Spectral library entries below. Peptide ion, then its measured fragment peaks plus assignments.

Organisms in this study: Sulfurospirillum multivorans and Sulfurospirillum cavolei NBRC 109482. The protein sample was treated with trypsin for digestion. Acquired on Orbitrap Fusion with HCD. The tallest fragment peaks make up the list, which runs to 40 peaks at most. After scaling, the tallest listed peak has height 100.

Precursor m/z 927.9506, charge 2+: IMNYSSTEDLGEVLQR
136.08: 11.4% (Y immonium)
169.13: 31.2%
173.45: 4.3%
175.12: 23.4% (y1)
217.14: 66.7% (a2)
233.09: 6.1%
245.13: 49.1% (b2)
246.09: 28.1% (int(MN))
250.12: 48.3% (int(NY-CO))
278.11: 31.4% (int(NY))
303.18: 23.0% (y2)
347.14: 12.1% (int(NYS-H2O))
359.17: 76.5% (b3)
365.15: 11.4% (int(NYS))
401.19: 5.5%
409.15: 12.6% (int(MNY))
416.26: 37.2% (y3)
460.22: 4.4%
461.15: 5.5%
477.22: 6.0%
478.18: 7.2%
479.16: 4.8%
494.24: 20.0% (a4)
496.19: 4.4% (int(MNYS))
515.33: 32.4% (y4)
522.24: 11.1% (b4)
609.27: 5.6% (b5)
644.37: 12.6% (y5)
701.40: 74.0% (y6)
814.48: 53.3% (y7)
1058.55: 42.5% (y9)
1159.60: 47.4% (y10)
1210.61: 7.1%
1228.62: 5.6% (y11-H2O)
1246.63: 76.9% (y11)
1297.64: 6.2%
1315.65: 8.3% (y12-H2O)
1333.66: 100.0% (y12)
1496.73: 23.8% (y13)
1610.77: 15.9% (y14)
ID confidence: 99%